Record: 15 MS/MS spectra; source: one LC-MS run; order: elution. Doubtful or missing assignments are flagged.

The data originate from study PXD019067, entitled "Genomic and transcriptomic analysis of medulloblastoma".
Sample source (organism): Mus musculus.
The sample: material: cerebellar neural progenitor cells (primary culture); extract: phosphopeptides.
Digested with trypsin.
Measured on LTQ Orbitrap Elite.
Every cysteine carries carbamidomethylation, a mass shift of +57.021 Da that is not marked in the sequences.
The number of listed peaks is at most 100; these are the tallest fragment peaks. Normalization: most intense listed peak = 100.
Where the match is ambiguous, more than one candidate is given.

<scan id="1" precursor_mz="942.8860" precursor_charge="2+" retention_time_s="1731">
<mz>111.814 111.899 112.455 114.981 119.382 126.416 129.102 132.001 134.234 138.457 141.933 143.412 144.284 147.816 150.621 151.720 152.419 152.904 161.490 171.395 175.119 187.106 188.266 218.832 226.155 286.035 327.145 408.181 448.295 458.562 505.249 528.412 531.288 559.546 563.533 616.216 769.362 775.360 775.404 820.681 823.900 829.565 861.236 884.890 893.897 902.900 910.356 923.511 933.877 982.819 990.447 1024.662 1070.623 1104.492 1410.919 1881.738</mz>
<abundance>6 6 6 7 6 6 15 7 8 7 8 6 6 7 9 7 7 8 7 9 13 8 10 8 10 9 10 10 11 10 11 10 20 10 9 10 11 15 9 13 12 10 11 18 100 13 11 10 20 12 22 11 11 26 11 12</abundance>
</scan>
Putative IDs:
  GTDDS(+79.97)PKNSQEDLQDR (prob. 0.75)
  GT(+79.97)DDSPKNSQEDLQDR (prob. 0.10)
The site of the modification is ambiguous.
Peak annotations for the first candidate:
y1: 175.119
y4: 531.288
y6: 775.360
p-H3PO4++: 893.897
p-H2O++: 933.877
y8: 990.447
y9: 1104.492

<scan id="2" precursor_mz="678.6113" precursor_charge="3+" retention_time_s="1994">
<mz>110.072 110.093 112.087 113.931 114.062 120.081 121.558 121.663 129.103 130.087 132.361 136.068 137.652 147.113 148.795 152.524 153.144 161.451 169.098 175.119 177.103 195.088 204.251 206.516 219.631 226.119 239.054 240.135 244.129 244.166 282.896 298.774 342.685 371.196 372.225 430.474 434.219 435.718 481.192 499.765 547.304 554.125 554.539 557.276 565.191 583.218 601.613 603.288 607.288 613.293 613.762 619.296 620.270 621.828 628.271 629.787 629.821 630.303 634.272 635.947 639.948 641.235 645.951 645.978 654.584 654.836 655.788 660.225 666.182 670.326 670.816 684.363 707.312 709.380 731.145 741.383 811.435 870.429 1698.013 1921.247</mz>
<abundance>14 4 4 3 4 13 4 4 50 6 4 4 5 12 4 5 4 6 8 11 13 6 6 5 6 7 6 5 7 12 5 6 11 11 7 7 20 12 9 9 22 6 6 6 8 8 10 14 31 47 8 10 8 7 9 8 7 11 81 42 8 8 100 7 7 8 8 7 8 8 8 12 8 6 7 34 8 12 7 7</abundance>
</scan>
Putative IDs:
  SS(+79.97)RS(+79.97)VEDDKEGHLVCR (prob. 0.40)
  S(+79.97)S(+79.97)RSVEDDKEGHLVCR (prob. 0.30)
  S(+79.97)SRS(+79.97)VEDDKEGHLVCR (prob. 0.25)
The site of the modification is ambiguous.
Species: Mus musculus
Peak annotations for the first candidate:
H immonium: 110.072
R-NH3 immonium: 112.087
y1: 175.119
y5++: 342.685
y6++: 371.196
y3: 434.219
y7++: 435.718
y8++: 499.765
y4: 547.304
y9++: 557.276
p-H3PO4+++: 645.951
y5: 684.363
y6: 741.383
y7: 870.429

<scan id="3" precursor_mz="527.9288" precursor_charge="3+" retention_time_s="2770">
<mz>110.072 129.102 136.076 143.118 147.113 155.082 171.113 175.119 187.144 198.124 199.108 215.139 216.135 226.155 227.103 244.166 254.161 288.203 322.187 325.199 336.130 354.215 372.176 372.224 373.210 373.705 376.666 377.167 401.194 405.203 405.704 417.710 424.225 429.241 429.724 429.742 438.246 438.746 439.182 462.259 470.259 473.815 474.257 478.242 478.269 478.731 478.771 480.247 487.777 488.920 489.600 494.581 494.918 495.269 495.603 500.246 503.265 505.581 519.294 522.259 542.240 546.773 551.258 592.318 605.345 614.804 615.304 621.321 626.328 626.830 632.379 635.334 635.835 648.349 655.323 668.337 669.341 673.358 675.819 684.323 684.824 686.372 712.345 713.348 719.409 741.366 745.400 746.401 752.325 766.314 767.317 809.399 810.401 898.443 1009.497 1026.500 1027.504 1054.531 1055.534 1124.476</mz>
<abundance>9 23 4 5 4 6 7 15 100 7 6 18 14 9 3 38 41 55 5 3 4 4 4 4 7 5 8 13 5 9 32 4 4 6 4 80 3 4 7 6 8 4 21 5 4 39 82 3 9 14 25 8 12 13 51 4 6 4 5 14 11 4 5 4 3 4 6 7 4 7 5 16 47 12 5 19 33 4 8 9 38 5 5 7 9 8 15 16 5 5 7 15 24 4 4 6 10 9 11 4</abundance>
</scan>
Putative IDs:
  TLSKS(+79.97)EHSLFQPK (prob. 0.50)
  TLS(+79.97)KSEHSLFQPK (prob. 0.45)
The site of the modification is ambiguous.
Species: Mus musculus
Peak annotations for the first candidate:
H immonium: 110.072
y1-H2O: 129.102
y1: 147.113
a2: 187.144
b2: 215.139
y2-H2O: 226.155
y2: 244.166
y3-H2O: 354.215
y3: 372.224
p-H3PO4+++: 495.269
y4: 519.294
y5: 632.379
y11-H3PO4++: 635.334
b12-H3PO4++: 669.341
y11++: 684.323
y6: 719.409
y9-H3PO4: 1054.531
y9-H3PO4 iso1: 1055.534

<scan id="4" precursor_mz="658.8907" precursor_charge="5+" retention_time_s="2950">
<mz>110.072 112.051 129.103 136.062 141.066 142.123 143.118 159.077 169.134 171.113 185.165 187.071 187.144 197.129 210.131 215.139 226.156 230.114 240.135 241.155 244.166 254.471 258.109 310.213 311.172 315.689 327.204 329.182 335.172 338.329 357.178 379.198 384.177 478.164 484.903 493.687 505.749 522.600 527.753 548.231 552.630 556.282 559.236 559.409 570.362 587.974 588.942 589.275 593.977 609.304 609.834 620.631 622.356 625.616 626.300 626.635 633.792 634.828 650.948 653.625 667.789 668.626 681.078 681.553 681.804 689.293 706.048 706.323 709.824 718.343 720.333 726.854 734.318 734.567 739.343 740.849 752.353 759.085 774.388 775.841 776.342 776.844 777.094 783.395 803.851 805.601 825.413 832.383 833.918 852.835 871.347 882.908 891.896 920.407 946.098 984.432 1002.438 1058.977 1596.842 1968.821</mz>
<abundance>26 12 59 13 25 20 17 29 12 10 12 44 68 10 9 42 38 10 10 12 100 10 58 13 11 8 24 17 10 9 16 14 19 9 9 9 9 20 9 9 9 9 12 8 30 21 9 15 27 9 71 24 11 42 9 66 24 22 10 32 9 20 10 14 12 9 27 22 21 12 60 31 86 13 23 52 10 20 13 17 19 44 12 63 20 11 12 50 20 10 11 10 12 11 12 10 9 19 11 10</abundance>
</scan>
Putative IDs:
  ADAVLGEAHHHSDHHTGQTHGPPT(+79.97)PPTT(+79.97)PK (prob. 0.80)
Peak annotations:
H immonium: 110.072
y1-H2O: 129.103
a2: 159.077
b2: 187.071
y2-H2O: 226.156
a3: 230.114
y2: 244.166
b3: 258.109
y3-H3PO4: 327.204
a4: 329.182
b4: 357.178
y10-H3PO4++: 527.753
y9++: 548.231
y6-H3PO4: 622.356
y17+++: 650.948
y18+++: 689.293
y6: 720.333

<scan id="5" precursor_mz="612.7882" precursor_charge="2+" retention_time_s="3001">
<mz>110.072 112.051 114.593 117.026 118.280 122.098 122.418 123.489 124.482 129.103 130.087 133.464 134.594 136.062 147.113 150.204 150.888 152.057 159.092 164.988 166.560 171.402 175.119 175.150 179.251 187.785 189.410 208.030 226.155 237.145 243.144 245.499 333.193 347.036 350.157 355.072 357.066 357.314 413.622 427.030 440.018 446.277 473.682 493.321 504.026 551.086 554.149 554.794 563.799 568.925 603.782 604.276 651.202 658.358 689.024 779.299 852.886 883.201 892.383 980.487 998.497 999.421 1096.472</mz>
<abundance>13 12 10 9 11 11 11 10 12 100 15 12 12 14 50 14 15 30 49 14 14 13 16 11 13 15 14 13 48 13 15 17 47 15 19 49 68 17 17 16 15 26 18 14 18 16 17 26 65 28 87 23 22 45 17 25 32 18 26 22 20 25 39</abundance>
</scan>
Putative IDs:
  KPSSS(+79.97)PDLWK (prob. 0.55)
  KPS(+79.97)SSPDLWK (prob. 0.30)
  KPSS(+79.97)SPDLWK (prob. 0.15)
The site of the modification is ambiguous.
Species: Mus musculus
Peak annotations for the first candidate:
y1-H2O: 129.103
y1-NH3: 130.087
y1: 147.113
W immonium: 159.092
b2: 226.155
y2: 333.193
y3: 446.277
p-H3PO4++: 563.799
p-H2O++: 603.782
p-NH3++: 604.276
PSSS(+79.97)PD internal: 651.202
y5: 658.358
b7: 779.299
b8: 892.383
b9-H3PO4: 980.487
y9-H3PO4: 998.497
y8: 999.421
y9: 1096.472

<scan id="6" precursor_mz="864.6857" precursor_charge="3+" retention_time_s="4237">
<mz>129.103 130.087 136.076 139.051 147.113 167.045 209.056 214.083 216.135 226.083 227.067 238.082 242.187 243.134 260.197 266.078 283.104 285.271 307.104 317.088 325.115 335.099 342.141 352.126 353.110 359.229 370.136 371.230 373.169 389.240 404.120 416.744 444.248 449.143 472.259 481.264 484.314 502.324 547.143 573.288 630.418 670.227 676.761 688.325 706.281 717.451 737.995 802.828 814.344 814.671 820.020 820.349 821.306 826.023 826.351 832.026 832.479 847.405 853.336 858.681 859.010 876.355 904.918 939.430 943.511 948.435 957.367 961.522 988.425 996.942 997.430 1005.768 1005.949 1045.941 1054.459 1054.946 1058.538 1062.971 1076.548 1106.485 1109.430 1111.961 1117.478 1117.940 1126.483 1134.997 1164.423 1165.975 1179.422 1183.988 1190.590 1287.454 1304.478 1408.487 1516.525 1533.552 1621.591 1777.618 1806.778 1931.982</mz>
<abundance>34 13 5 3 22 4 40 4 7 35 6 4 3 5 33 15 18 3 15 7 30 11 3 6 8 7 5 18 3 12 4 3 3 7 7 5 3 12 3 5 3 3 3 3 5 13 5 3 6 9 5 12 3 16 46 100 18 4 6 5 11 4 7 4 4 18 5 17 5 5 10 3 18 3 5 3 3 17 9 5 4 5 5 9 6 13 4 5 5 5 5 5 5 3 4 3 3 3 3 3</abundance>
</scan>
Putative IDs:
  (-17.03)-QNGSNDSDRYS(+79.97)DNDEDSKIELK (prob. 0.99)
Modified residues: cyclisation to pyroglutamate on the N-terminus and phosphorylation on S11 | Species: Mus musculus
Peak annotations:
y1-H2O: 129.103
y1-NH3: 130.087
Y immonium: 136.076
y1: 147.113
b2-NH3: 209.056
SK internal: 216.135
b2: 226.083
y2-H2O: 242.187
IE internal: 243.134
y2: 260.197
b3-NH3: 266.078
b3: 283.104
a4: 342.141
b4-H2O: 352.126
b4-NH3: 353.110
y6++: 359.229
b4: 370.136
y3-H2O: 371.230
y3: 389.240
y7++: 416.744
DSKI internal: 444.248
y8-H2O++: 472.259
y8++: 481.264
y4-H2O: 484.314
y4: 502.324
y5: 630.418
y6: 717.451
p-H3PO4+++: 832.026
y7: 832.479
y14-H3PO4++: 847.405
p-H2O+++: 858.681
p-NH3+++: 859.010
y15-H3PO4++: 904.918
y8-H2O: 943.511
y16-H3PO4++: 948.435
b9: 957.367
y8: 961.522
y16-H2O++: 988.425
y16++: 997.430
y17-H3PO4++: 1005.949
y17-H2O++: 1045.941
y17++: 1054.946
y9-H2O: 1058.538
y18-H3PO4++: 1062.971
y9: 1076.548
y19-H3PO4++: 1106.485
y18++: 1111.961
b20-H3PO4++: 1117.940
y20-H3PO4++: 1134.997
y20++: 1183.988
y10: 1190.590
b12-H3PO4: 1304.478
b14-H3PO4: 1533.552
b16-H3PO4: 1777.618

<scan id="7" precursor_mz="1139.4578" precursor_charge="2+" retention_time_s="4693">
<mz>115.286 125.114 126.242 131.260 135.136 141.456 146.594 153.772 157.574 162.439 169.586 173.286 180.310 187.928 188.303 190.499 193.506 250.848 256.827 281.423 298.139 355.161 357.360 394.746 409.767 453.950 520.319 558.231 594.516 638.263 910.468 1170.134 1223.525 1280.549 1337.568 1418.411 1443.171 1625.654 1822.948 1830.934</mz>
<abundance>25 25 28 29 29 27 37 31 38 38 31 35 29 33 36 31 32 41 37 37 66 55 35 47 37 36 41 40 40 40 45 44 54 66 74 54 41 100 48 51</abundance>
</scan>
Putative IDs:
  S(+79.97)LDGLSGACGGGGSSSSGETGAGGGR (prob. 0.60)
Peak annotations:
b3-H3PO4: 298.139
b4-H3PO4: 355.161
y15: 1223.525
y16: 1280.549
y17: 1337.568
y20: 1625.654

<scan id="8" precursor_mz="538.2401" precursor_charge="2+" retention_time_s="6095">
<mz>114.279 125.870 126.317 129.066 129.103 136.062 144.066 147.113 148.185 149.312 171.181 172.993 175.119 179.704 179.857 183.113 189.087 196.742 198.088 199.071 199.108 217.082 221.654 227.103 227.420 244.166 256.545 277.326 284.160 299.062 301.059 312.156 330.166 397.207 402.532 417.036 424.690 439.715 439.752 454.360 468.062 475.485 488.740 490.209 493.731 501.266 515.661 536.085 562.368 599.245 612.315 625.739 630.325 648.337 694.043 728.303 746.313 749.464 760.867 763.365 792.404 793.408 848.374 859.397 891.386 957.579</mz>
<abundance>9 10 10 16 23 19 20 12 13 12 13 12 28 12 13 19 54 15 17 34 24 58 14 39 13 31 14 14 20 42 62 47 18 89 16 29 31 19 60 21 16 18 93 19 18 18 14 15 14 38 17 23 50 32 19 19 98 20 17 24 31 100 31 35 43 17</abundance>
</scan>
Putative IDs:
  DTIFSTS(+79.97)PK (prob. 0.85)
  DTIFST(+79.97)SPK (prob. 0.10)
The site of the modification is ambiguous.
Modified residues: phosphorylation on S7 | Species: Mus musculus
Peak annotations for the first candidate:
y1-H2O: 129.103
y1: 147.113
a2: 189.087
b2-H2O: 199.071
b2: 217.082
y2: 244.166
b3-H2O: 312.156
b3: 330.166
y5-H3PO4: 501.266
y5: 599.245
y6-H3PO4: 648.337
y6-H2O: 728.303
y6: 746.313
y7: 859.397

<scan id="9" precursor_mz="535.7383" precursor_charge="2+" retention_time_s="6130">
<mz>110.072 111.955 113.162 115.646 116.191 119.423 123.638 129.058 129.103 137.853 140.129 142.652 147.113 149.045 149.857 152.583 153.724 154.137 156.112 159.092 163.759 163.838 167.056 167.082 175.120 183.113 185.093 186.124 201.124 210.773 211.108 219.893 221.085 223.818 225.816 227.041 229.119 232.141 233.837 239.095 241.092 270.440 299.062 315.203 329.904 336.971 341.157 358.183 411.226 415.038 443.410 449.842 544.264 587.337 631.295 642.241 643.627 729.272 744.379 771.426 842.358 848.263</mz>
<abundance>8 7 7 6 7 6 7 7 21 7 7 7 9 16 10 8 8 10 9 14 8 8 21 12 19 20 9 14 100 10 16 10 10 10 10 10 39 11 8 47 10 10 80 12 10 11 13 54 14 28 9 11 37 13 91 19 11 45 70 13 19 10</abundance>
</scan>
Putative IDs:
  EVLSWGS(+79.97)GR (prob. 0.99)
Modified residues: phosphorylation on S7 | Species: Mus musculus
Peak annotations:
W immonium: 159.092
y1: 175.120
a2: 201.124
b2-H2O: 211.108
b2: 229.119
y2: 232.141
y4-H3PO4: 358.183
b4-H2O: 411.226
y5-H3PO4: 544.264
y6-H3PO4: 631.295
y5: 642.241
y6: 729.272
y7-H3PO4: 744.379
y7: 842.358

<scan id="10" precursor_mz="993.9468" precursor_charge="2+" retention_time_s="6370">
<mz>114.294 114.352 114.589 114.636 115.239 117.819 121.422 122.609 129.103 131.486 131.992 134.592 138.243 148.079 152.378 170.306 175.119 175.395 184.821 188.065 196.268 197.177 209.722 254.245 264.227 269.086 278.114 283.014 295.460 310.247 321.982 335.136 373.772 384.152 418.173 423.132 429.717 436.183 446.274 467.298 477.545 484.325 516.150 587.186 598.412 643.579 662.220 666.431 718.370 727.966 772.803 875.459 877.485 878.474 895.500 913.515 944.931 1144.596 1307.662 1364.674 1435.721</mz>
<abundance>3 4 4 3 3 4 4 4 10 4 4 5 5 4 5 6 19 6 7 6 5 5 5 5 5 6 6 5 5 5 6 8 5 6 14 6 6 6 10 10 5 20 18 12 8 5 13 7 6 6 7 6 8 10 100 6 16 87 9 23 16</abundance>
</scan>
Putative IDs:
  EPS(+79.97)GTAGYPTAAQTEALSR (prob. 0.75)
  EPSGT(+79.97)AGYPTAAQTEALSR (prob. 0.15)
The site of the modification is ambiguous.
Species: Mus musculus
Peak annotations for the first candidate:
y1: 175.119
y4: 446.274
b7-H2O: 662.220
y14++: 718.370
y8: 875.459
y11: 1144.596
y12: 1307.662
y13: 1364.674
y14: 1435.721

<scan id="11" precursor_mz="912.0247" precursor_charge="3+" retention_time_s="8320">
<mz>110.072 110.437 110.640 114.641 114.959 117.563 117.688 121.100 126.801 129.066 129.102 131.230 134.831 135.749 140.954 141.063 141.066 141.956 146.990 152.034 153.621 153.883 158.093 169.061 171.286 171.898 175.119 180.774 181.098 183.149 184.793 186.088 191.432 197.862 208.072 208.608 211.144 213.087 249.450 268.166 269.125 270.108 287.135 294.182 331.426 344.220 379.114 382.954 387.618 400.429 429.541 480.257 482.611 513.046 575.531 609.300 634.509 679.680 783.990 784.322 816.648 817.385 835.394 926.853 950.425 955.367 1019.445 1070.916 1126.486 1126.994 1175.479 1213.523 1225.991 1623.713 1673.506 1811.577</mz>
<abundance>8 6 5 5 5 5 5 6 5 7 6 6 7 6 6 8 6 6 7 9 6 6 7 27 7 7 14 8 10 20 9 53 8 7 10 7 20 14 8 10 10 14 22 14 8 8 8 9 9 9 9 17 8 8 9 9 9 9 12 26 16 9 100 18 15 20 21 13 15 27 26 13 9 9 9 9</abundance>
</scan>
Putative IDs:
  GQTPLTEGS(+79.97)EDLDGHS(+79.97)DPEESFAR (prob. 0.90)
Modified residues: phosphorylation on S9 and phosphorylation on S16 | Species: Mus musculus
Peak annotations:
H immonium: 110.072
a2: 158.093
b2-NH3: 169.061
y1: 175.119
PL-CO internal: 183.149
b2: 186.088
PL internal: 211.144
DP internal: 213.087
b3-H2O: 269.125
b3-NH3: 270.108
b3: 287.135
y4: 480.257
y5: 609.300
y21+++: 816.648
y7-H2O: 817.385
y7: 835.394
y16-H3PO4++: 926.853
y8: 950.425
y17-H3PO4++: 955.367
y9-H3PO4: 1019.445
y21-H3PO4++: 1175.479
y11-H3PO4: 1213.523

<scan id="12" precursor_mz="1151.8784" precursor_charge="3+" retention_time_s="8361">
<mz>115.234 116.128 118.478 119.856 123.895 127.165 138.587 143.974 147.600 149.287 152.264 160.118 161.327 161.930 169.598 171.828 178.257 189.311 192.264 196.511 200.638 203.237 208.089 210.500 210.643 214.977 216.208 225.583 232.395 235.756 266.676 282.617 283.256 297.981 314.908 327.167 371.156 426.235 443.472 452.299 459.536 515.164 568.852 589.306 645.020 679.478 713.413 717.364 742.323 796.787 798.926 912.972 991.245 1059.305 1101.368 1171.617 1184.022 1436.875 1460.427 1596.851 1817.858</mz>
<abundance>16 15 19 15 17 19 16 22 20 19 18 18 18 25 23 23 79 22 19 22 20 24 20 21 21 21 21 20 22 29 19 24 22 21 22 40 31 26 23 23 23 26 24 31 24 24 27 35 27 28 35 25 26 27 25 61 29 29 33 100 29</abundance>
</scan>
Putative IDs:
  ASETVSEAS(+79.97)PSSTASQTGVPTQVVQQVQGTQQR (prob. 0.25)
  AS(+79.97)ETVSEASPSSTASQTGVPTQVVQQVQGTQQR (prob. 0.10)
  ASETVS(+79.97)EASPSSTASQTGVPTQVVQQVQGTQQR (prob. 0.10)
  ASET(+79.97)VSEASPSSTASQTGVPTQVVQQVQGTQQR (prob. 0.10)
The site of the modification is ambiguous.
Peak annotations for the first candidate:
b4-H2O: 371.156
y5: 589.306
y6: 717.364
y14++: 798.926
y10: 1171.617
y14: 1596.851

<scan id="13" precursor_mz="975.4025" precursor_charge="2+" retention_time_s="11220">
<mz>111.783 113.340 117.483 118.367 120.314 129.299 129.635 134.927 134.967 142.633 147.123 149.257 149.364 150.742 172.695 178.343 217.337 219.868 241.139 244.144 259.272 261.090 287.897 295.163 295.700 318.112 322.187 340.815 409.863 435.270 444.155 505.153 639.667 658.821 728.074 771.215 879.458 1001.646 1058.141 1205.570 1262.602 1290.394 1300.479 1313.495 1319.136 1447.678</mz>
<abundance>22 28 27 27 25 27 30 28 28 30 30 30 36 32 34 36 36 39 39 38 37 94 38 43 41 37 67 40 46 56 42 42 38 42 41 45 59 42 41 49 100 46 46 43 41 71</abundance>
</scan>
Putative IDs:
  (+42.01)-AM(+15.99)GSGGAGS(+79.97)EQEDTVLFR (prob. 0.85)
  (+42.01)-AM(+15.99)GSGGAGSEQEDT(+79.97)VLFR (prob. 0.05)
The site of the modification is ambiguous.
Modified residues: acetylation on the N-terminus, oxidation on M2 and phosphorylation on S9 | Species: Mus musculus
Peak annotations for the first candidate:
b2: 261.090
b3: 318.112
y2: 322.187
y3: 435.270
b5-H2O: 444.155
y7: 879.458
y10-H3PO4: 1205.570
y11-H3PO4: 1262.602
y14-H3PO4: 1447.678

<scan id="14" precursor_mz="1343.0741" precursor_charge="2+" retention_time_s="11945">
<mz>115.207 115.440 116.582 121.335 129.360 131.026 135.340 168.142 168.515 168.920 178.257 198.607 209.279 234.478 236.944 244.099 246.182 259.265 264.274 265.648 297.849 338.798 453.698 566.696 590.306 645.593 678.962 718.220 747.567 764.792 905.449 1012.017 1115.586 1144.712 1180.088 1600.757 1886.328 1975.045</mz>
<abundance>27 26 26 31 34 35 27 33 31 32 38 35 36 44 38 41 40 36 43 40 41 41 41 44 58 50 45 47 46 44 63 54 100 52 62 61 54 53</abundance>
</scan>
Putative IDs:
  ILDEDSWS(+79.97)DGDQEPITVDQTWR (prob. 0.40)
  ILDEDS(+79.97)WSDGDQEPITVDQTWR (prob. 0.15)
The site of the modification is ambiguous.
Peak annotations for the first candidate:
y4: 590.306
y7: 905.449
y9: 1115.586

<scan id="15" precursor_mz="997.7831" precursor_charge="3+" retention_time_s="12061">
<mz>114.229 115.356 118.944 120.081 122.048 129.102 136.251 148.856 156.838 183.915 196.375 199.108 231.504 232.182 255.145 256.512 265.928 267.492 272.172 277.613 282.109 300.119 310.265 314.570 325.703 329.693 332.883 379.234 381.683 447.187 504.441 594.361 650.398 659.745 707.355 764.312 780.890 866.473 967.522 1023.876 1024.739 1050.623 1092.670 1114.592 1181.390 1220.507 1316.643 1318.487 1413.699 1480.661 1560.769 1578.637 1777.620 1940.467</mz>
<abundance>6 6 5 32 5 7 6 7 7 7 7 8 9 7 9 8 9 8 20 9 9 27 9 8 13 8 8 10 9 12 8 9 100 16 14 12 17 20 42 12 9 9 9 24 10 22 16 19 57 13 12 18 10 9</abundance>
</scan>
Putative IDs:
  KTS(+79.97)FDQDSDVDIFPSDFTSEPPALPR (prob. 0.35)
  KTSFDQDS(+79.97)DVDIFPSDFTSEPPALPR (prob. 0.30)
  KT(+79.97)SFDQDSDVDIFPSDFTSEPPALPR (prob. 0.20)
The site of the modification is ambiguous.
Species: Mus musculus
Peak annotations for the first candidate:
F immonium: 120.081
y2-NH3: 255.145
y2: 272.172
PSD-H2O internal: 282.109
PSD internal: 300.119
y6++: 325.703
PPAL internal: 379.234
FPSD internal: 447.187
y6: 650.398
b11++: 659.745
y13++: 707.355
y14++: 780.890
y8: 866.473
y9: 967.522
y10: 1114.592
b11-H3PO4: 1220.507
y12: 1316.643
b11: 1318.487
y13: 1413.699
b13-H3PO4: 1480.661
y14: 1560.769
b13: 1578.637